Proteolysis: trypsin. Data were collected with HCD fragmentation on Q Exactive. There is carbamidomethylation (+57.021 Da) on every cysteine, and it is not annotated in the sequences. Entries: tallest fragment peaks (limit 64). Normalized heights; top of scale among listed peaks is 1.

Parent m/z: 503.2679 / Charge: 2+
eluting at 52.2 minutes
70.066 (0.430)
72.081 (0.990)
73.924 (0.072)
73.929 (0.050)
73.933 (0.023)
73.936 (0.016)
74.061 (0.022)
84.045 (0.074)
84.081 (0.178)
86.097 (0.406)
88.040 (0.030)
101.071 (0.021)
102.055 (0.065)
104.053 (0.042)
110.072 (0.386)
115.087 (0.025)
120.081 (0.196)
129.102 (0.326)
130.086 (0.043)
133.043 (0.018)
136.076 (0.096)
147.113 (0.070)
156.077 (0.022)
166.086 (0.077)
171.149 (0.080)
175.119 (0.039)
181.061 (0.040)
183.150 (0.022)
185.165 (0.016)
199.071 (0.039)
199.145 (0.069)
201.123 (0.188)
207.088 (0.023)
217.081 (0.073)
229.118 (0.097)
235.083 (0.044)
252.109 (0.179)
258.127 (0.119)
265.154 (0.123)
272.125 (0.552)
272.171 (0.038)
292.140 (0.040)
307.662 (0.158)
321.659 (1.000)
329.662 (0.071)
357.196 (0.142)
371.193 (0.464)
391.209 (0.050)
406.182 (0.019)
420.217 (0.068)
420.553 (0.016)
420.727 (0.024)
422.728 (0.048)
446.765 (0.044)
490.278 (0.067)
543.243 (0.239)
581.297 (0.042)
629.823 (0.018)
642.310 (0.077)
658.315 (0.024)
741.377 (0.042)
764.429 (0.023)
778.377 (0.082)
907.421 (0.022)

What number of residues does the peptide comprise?
9 residues.

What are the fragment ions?
321.66: b6++
72.08: imm V
272.13: b5++
371.19: b7++
70.07: imm P
110.07: imm H
543.24: b5+
120.08: imm F
252.11: b2+
265.15: y2+
171.15: internal VV-CO
642.31: b6+
166.09: y1+
199.15: internal VV
490.28: internal PGHVV
391.21: internal PGHV
235.08: b2-NH3+
741.38: b7+
292.14: internal PGH
420.73: b8++
406.18: b4+

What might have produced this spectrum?
#1 HNPGHVVVF	confident